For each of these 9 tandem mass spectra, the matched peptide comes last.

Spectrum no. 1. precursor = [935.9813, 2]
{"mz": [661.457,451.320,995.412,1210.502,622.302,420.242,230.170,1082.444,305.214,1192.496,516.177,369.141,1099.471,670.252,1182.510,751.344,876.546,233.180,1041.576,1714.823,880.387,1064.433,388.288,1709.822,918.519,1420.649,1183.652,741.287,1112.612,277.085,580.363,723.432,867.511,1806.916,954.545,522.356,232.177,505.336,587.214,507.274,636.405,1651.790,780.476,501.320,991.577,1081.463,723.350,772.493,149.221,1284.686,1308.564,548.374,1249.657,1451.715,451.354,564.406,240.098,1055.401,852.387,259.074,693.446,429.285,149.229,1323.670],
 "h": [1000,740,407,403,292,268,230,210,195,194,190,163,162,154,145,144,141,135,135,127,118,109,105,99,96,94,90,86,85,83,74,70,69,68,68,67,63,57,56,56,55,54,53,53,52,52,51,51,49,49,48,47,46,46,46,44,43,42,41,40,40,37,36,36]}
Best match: (+304.21)-DSDEEDSQPLK(+304.21), 0.99
Chemical formula: C66[13C]14H129N15[15N]4O31
Monoisotopic mass: 1869.9453 Da
Bond coverage: 10 of 10
Peaks accounted for:
305.21	tag ion
420.24	b1
451.32	y1
507.27	b2
564.41	y2
622.30	b3
661.46	y3
723.35	a4
751.34	b4
772.49	y4-NH3
852.39	a5
876.55	y5
880.39	b5
991.58	y6
995.41	b6
1064.43	b7-H2O
1082.44	b7
1182.51	a8
1192.50	b8-H2O
1210.50	b8
1249.66	y8
1420.65	b10
1451.72	y10

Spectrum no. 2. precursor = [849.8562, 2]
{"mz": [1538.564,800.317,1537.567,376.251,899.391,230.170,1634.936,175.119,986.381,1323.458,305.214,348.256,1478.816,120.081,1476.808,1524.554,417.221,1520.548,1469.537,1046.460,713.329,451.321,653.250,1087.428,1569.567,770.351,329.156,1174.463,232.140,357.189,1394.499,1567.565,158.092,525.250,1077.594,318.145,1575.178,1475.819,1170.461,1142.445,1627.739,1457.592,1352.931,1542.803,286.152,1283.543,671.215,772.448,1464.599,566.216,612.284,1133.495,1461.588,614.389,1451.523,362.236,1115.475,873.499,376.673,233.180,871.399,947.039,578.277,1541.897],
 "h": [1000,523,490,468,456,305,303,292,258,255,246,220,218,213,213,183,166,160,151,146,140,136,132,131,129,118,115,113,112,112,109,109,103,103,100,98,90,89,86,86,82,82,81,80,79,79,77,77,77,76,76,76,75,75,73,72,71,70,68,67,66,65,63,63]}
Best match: [+304.2071]-AC[+45.9877]STGEFSC[+45.9877]ANGR, 0.90
Peaks accounted for:
120.08	immonium F
158.09	y1-NH3
175.12	y1
232.14	y2
305.21	tag ion
329.16	y3-NH3
348.26	a1
376.25	b1
417.22	y4
525.25	b2
566.22	y5
612.28	b3
653.25	y6
713.33	b4
770.35	b5
800.32	y7
871.40	a6
899.39	b6
986.38	y9
1046.46	b7
1087.43	y10
1115.48	b8-H2O
1133.50	b8
1174.46	y11
1323.46	y12

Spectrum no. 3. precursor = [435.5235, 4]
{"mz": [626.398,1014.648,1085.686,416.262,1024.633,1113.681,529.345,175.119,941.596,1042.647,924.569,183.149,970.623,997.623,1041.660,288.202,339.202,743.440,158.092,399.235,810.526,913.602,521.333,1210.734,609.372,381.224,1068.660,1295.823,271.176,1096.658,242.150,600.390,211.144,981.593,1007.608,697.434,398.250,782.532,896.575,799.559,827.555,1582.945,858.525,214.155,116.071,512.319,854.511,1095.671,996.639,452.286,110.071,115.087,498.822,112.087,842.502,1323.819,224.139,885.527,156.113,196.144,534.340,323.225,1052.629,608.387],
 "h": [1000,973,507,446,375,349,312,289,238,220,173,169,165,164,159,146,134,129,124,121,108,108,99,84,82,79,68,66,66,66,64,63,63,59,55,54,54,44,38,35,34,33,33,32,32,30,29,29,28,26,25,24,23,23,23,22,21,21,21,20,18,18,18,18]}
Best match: (+304.21)-RRPLNTAPIQLR, 0.99
Chemical formula: C70[13C]7H136N24[15N]2O19
Monoisotopic mass: 1738.0651 Da
Bond coverage: 8 of 11
Peaks accounted for:
112.09	immonium R-NH3
158.09	y1-NH3
175.12	y1
183.15	int PL-CO
211.14	int PL
214.16	int IQ-CO
242.15	int IQ
271.18	y2-NH3
288.20	y2
339.20	int PIQ
398.25	y3-H2O
399.24	y3-NH3
416.26	y3
452.29	int PIQL
512.32	y4-NH3
529.35	y4
600.39	b2-NH3
609.37	y5-NH3
626.40	y5
697.43	y6
799.56	a4
810.53	b4-NH3
827.56	b4
913.60	a5
924.57	b5-NH3
941.60	b5
1007.61	y9-H2O
1014.65	a6
1024.63	b6-H2O
1042.65	b6
1085.69	a7
1095.67	b7-H2O
1096.66	b7-NH3
1113.68	b7
1210.73	b8
1295.82	a9
1323.82	b9

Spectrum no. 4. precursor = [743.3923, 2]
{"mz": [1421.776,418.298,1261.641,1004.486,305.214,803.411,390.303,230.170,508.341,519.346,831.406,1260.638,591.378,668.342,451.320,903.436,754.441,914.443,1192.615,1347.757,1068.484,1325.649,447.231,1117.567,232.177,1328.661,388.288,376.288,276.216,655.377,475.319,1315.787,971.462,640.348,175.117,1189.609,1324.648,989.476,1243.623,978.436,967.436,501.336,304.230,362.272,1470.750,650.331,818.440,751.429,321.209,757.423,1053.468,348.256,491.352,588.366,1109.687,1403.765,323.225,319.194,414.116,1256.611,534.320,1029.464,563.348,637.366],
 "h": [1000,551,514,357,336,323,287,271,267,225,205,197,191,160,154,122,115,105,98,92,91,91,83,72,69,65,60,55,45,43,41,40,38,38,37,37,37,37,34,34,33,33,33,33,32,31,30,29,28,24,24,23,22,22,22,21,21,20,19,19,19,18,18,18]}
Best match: [+304.2071]-ITC[+45.9877]YM[+15.9949]GK[+304.2071], 0.90
Peaks accounted for:
305.21	tag ion
390.30	a1
414.12	int TC[+45.9877]Y
418.30	b1
451.32	y1
491.35	a2
501.34	b2-H2O
508.34	y2
519.35	b2
591.38	y3-CH4SO
637.37	y3-H2O
640.35	a3
650.33	b3-H2O
655.38	y3
668.34	b3
754.44	y4-CH4SO
803.41	a4
818.44	y4
831.41	b4
903.44	y5-CH4SO
914.44	b5-CH4SO
967.44	y5
971.46	b6-CH4SO
978.44	b5
1004.49	y6-CH4SO
1068.48	y6

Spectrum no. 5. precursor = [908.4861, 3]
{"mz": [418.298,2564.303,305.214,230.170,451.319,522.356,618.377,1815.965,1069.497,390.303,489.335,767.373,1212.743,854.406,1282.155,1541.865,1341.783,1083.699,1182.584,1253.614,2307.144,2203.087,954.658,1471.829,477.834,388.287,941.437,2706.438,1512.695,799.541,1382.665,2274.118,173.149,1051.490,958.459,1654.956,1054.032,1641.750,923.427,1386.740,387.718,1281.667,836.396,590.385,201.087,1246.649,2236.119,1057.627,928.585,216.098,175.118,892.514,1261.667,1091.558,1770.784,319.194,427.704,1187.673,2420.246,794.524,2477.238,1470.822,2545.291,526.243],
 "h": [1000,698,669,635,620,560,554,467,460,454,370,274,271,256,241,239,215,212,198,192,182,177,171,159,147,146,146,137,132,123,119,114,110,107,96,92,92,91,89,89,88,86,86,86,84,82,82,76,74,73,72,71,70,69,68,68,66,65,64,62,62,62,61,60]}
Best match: [+304.2071]-IAEC[+45.9877]SSQLAEEEEK[+304.2071]AK[+304.2071], 0.90
Peaks accounted for:
201.09	int AE
216.10	int SQ
305.21	tag ion
390.30	a1
418.30	b1
451.32	y1
477.83	y3²⁺
489.34	b2
522.36	y2
590.39	a3
618.38	b3
767.37	b4
836.40	b5-H2O
854.41	b5
923.43	b6-H2O
941.44	b6
954.66	y3
1051.49	b7-H2O
1069.50	b7
1083.70	y4
1182.58	b8
1212.74	y5
1253.61	b9
1341.78	y6
1382.67	b10
1470.82	y7
1541.87	y8
1654.96	y9

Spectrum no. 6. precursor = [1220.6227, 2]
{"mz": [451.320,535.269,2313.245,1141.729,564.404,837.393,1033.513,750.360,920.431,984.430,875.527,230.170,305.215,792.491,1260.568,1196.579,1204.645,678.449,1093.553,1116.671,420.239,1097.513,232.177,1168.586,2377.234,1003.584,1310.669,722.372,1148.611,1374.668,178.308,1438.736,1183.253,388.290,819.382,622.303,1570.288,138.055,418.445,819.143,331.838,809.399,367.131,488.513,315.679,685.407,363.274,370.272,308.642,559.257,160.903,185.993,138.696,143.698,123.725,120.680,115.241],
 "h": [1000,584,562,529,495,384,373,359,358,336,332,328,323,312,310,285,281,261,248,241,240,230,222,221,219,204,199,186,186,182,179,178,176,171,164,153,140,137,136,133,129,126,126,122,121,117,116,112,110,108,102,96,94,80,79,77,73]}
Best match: (+304.21)-DDSQSM(+15.99)LYLQM(+15.99)NNLK(+304.21), 0.99
Chemical formula: C91[13C]14H172N22[15N]4O35S2
Monoisotopic mass: 2439.2271 Da
Bond coverage: 12 of 14
Peaks accounted for:
305.22	tag ion
420.24	b1
451.32	y1
535.27	b2
564.40	y2
622.30	b3
678.45	y3
750.36	b4
792.49	y4
809.40	a5
819.38	b5-H2O
837.39	b5
875.53	y5-CH4SO
920.43	b6-CH4SO
984.43	b6
1003.58	y6-CH4SO
1033.51	b7-CH4SO
1097.51	b7
1116.67	y7-CH4SO
1196.58	b8-CH4SO
1260.57	b8

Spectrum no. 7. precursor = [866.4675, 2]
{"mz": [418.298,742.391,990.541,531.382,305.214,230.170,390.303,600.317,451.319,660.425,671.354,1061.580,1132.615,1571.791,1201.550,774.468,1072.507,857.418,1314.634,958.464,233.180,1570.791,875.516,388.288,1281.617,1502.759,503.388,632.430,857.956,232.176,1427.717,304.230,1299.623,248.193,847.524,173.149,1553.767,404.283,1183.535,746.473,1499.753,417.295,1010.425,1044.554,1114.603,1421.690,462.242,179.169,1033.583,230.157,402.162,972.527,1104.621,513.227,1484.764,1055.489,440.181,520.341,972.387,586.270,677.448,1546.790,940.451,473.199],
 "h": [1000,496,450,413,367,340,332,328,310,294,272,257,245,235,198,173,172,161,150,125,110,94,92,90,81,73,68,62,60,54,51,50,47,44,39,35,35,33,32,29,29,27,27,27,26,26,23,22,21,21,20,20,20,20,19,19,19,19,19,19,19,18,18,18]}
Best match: [+304.2071]-LIENTDAAC[+45.9877]K[+304.2071], 0.90
Peaks accounted for:
305.21	tag ion
390.30	a1
402.16	int NTDA
418.30	b1
451.32	y1
503.39	a2
531.38	b2
600.32	y2
632.43	a3
660.43	b3
671.35	y3
742.39	y4
746.47	a4
774.47	b4
847.52	a5
857.42	y5
857.96	p-NH3²⁺
875.52	b5
940.45	y6-H2O
958.46	y6
972.53	b6-H2O
990.54	b6
1033.58	a7
1044.55	b7-NH3
1055.49	y7-NH3
1061.58	b7
1072.51	y7
1104.62	a8
1114.60	b8-H2O
1132.62	b8
1183.54	y8-H2O
1201.55	y8
1281.62	b9
1314.63	y9

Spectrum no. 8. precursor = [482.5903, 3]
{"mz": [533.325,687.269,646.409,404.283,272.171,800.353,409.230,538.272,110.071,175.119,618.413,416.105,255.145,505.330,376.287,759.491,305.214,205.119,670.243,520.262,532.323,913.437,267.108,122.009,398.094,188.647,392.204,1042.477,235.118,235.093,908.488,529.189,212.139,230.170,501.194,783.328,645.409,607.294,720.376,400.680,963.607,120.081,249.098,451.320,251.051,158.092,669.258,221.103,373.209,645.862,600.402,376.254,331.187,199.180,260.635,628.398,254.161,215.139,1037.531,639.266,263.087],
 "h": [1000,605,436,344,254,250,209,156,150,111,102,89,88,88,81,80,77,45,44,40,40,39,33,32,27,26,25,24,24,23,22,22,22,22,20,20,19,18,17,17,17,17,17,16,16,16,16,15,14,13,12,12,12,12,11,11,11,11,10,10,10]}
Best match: [+304.2071]-VEILC[+45.9877]EHPR, 0.90
Peaks accounted for:
110.07	immonium H
158.09	y1-NH3
175.12	y1
205.12	y3²⁺
235.09	int LC[+45.9877]-CO
235.12	int HP
249.10	int EH-H2O
254.16	y2-H2O
255.15	y2-NH3
260.64	y4-H2O²⁺
263.09	int LC[+45.9877]
267.11	int EH
272.17	y2
305.21	tag ion
376.29	a1
392.20	y3-NH3
398.09	int C[+45.9877]EH-H2O
400.68	y6²⁺
404.28	b1
409.23	y3
416.11	int C[+45.9877]EH
505.33	a2
520.26	y4-H2O
529.19	int LC[+45.9877]EH
533.33	b2
538.27	y4
618.41	a3
628.40	b3-H2O
646.41	b3
669.26	y5-H2O
670.24	y5-NH3
687.27	y5
759.49	b4
783.33	y6-NH3
800.35	y6
908.49	b5
913.44	y7
1037.53	b6
1042.48	y8

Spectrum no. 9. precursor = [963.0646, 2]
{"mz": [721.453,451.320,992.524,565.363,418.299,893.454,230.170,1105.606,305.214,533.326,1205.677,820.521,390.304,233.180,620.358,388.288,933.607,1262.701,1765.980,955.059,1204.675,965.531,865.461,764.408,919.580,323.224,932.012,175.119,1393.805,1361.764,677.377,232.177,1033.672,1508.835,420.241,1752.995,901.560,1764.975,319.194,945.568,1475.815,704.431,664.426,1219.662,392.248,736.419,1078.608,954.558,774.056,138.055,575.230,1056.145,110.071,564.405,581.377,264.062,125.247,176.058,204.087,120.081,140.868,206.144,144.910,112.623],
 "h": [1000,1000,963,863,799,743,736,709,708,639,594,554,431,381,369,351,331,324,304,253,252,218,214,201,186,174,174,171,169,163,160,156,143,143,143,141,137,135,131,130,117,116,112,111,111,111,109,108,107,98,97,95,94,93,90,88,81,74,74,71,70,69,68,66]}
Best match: (+304.21)-IDSGSEVIVGVNK(+304.21), 0.99
Chemical formula: C72[13C]14H147N17[15N]4O27
Monoisotopic mass: 1924.1126 Da
Bond coverage: 12 of 12
Peaks accounted for:
305.21	tag ion
390.30	a1
418.30	b1
451.32	y1
533.33	b2
565.36	y2
620.36	b3
664.43	y3
677.38	b4
704.43	y4-NH3
721.45	y4
736.42	a5
764.41	b5
820.52	y5
865.46	a6
893.45	b6
933.61	y6
954.56	p-NH3²⁺
992.52	b7
1105.61	b8
1204.68	b9

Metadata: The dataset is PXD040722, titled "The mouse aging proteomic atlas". Taxon: Mus musculus. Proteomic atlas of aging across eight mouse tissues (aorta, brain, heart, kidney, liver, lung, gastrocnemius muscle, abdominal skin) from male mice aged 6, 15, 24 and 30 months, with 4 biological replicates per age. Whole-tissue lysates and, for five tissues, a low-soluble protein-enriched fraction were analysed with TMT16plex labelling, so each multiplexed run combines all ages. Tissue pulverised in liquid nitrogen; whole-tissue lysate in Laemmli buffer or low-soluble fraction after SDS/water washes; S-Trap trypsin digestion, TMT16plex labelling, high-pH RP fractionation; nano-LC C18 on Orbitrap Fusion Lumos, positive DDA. Peptides were generated by digestion with trypsin. Spectrometer: Orbitrap Fusion Lumos.